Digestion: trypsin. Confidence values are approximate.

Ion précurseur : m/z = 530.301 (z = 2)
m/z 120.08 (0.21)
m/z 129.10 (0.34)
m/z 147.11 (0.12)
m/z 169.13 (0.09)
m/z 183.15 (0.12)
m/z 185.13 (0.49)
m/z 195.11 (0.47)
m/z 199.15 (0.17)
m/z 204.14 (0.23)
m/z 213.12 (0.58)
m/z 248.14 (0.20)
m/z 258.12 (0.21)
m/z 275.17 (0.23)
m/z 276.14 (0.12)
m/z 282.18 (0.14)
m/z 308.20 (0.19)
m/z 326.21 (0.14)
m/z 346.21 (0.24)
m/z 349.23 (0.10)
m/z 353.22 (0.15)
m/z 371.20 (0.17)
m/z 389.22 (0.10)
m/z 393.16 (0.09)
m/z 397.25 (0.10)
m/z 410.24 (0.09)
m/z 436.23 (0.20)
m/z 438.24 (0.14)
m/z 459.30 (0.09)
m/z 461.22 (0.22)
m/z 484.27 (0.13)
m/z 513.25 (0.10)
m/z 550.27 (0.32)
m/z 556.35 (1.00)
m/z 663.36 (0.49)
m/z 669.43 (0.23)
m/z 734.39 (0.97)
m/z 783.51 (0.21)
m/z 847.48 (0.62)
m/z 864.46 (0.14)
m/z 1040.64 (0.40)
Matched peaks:
436.23	y4
550.27	y5
663.36	y6
734.39	y7
847.48	y8
213.12	b2
326.21	b3
397.25	b4
195.11	b2-H2O
308.20	b3-H2O
185.13	a2
120.08	Imm-F
Proposed peptides:
* (+26)-VSIAINGFGR - very likely
Modifications: an acetaldehyde adduct on the N-terminus | Theoretical neutral mass: 1058.5873 Da | Matched intensity: 46% | Residues whose order the peaks leave open: V1-S2, G7-R10